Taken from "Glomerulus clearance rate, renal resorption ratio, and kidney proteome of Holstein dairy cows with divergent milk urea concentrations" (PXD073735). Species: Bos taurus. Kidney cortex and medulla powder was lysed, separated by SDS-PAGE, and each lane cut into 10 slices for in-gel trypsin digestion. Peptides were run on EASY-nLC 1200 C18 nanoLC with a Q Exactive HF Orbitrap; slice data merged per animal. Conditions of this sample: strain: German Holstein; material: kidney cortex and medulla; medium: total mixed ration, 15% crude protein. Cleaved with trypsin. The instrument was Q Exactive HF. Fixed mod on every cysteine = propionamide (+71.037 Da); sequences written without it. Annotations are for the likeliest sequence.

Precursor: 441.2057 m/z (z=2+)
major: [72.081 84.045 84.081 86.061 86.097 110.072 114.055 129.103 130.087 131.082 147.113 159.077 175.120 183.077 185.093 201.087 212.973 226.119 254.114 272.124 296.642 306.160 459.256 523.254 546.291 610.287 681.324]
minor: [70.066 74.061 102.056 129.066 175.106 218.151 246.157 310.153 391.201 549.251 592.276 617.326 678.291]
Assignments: {"T immonium": 74.061, "K-NH3 immonium": 84.081, "a1": 86.061, "b1": 114.055, "y1-H2O": 129.103, "y1-NH3": 130.087, "y1": 147.113, "b2-H2O": 183.077, "b2": 201.087, "y2": 218.151, "b3-H2O": 254.114, "b3": 272.124, "y6-H2O++": 296.642, "y5-CH4SO": 459.256, "y5": 523.254, "y6-CH4SO": 546.291, "y6-H2O": 592.276, "y6": 610.287, "y7-CH4SO": 617.326, "y7": 681.324}
Putative peptide: (ac)-ASASGTM(ox)AK - 99%
Modifications: acetylation on the N-terminus and oxidation on M7
Chemical formula: C34H60N10O15S
Calculated monoisotopic mass: 880.3960 Da
Share of listed intensity explained: 57%
Bonds covered: 6 of 8
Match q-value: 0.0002
Source protein: Vesicle-associated membrane protein-associated protein A (VAPA, Q0VCY1)
Residues: 2-10
Taxon: Bos taurus